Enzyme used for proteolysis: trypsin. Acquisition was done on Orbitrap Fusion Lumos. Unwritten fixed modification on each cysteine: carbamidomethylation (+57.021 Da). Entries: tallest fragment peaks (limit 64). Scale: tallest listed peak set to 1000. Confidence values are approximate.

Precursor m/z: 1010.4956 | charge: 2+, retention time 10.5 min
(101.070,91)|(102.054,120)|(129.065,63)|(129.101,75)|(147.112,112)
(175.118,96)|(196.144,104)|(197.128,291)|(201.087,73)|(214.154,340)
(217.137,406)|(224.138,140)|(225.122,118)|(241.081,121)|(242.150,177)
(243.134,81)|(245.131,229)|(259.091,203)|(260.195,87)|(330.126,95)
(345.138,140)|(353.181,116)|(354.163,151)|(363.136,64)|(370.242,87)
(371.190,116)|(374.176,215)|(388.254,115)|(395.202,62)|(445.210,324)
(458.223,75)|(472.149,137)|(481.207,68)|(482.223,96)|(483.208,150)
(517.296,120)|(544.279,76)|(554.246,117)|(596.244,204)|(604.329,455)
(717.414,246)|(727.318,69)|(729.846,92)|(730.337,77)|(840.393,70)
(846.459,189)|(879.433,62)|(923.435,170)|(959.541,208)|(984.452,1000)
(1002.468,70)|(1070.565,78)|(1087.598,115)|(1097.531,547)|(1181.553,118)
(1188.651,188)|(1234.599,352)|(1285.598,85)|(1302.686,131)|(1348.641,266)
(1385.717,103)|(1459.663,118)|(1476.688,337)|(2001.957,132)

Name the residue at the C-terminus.
Lysine, K.

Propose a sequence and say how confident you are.
QLEEAM(ox)NTQLELSEQLK
Match probability: 0.99

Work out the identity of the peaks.
101.070 = a(1), 102.054 = imm. E, 129.101 = y(1)-H2O, 147.112 = y(1), 214.154 = a(2), 224.138 = b(2)-H2O, 225.122 = b(2)-NH3, 242.150 = b(2), 260.195 = y(2), 345.138 = int. SEQ, 353.181 = b(3)-H2O, 354.163 = b(3)-NH3, 363.136 = int. M(ox)NT, 370.242 = y(3)-H2O, 371.190 = b(3), 388.254 = y(3), 458.223 = int. LSEQ, 482.223 = b(4)-H2O, 483.208 = b(4)-NH3, 517.296 = y(4), 554.246 = b(5)-NH3, 604.329 = y(5), 717.414 = y(6), 846.459 = y(7), 959.541 = y(8), 1070.565 = y(9)-NH3, 1087.598 = y(9), 1188.651 = y(10), 1302.686 = y(11), 1385.717 = y(12)-CH4SO

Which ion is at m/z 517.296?
mz=517.296; ion=y(4); description=the last 4 residues (EQLK), charge 1+

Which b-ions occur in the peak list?
b2 and b3.